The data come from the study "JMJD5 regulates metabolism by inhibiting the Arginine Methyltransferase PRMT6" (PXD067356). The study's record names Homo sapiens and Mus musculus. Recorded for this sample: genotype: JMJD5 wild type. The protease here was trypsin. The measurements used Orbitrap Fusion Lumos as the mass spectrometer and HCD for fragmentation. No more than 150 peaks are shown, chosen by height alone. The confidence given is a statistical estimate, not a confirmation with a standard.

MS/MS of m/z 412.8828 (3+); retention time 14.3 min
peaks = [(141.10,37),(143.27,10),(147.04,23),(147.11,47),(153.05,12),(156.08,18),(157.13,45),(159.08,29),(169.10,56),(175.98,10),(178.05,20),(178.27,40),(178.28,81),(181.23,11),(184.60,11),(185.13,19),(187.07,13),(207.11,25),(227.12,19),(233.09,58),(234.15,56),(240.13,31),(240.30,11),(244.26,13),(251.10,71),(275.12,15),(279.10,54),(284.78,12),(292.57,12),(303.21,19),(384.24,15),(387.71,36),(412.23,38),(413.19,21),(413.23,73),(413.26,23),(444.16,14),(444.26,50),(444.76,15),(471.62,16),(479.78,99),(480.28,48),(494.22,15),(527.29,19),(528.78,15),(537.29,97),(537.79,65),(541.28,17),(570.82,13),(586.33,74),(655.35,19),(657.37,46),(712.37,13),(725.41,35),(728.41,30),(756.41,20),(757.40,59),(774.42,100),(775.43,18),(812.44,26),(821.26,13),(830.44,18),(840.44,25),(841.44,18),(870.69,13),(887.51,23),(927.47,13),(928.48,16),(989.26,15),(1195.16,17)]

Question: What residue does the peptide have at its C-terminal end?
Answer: Lysine, i.e. K.

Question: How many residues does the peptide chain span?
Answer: 11 residues long.

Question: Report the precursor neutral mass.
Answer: Mass (neutral) 1235.627 Da, computed as (m/z − 1.00728) × 3.

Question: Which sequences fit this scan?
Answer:
  YDAIARQGQSK (prob. 0.99)

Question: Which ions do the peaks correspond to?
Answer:
m/z 147.11: y1
m/z 234.15: y2
m/z 251.10: a2
m/z 279.10: b2
m/z 387.71: y7++
m/z 444.26: y8++
m/z 444.76: y8++ 13C
m/z 479.78: y9++
m/z 480.28: y9++ 13C
m/z 528.78: y10-NH3++
m/z 537.29: y10++
m/z 537.79: y10++ 13C
m/z 756.41: y7-H2O
m/z 757.40: y7-NH3
m/z 774.42: y7
m/z 775.43: y7 13C
m/z 887.51: y8

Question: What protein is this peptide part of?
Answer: SNW domain-containing protein 1 (SNW1, Q13573, Homo sapiens), residues 98 to 108; number of other genes with the same peptide: 1.

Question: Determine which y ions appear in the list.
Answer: y1, y2, y7, y8, y9 and y10.

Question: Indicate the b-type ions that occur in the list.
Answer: b2.